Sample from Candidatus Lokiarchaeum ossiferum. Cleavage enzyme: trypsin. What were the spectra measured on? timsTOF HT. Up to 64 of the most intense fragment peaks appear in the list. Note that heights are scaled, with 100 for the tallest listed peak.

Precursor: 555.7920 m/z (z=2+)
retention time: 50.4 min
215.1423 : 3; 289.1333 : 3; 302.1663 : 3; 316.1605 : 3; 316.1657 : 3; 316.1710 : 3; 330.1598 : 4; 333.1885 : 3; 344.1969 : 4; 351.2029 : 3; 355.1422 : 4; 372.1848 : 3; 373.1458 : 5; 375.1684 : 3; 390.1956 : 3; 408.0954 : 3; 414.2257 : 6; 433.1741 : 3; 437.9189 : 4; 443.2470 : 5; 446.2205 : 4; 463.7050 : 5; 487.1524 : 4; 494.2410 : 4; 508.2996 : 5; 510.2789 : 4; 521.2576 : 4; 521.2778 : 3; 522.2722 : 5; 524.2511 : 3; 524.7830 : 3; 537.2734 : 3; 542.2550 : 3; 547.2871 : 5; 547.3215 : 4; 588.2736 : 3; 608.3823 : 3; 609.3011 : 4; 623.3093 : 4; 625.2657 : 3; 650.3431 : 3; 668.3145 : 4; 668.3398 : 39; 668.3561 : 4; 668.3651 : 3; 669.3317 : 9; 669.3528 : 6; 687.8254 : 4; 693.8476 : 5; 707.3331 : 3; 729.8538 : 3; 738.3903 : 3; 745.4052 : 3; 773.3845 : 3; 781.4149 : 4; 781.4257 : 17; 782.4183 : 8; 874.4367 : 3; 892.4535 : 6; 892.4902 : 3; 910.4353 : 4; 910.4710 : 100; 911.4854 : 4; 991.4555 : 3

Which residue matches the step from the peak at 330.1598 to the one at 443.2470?
The residue matching the gap of 113.0872 is leucine or isoleucine (L/I), residue mass 113.0841.

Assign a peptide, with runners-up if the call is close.
SIEIFSTWK [very strong]

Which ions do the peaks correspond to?
a3 302.1663, y2-NH3 316.1657, b3 330.1598, y2 333.1885, internal STW 375.1684, b4 443.2470, y4 521.2778, prec-NH3^2+ 547.2871, y5 668.3398, y6 781.4257, y7-H2O 892.4535, y7 910.4710

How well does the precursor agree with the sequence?
The error is -5.6 ppm, given a calculated m/z of 555.7951.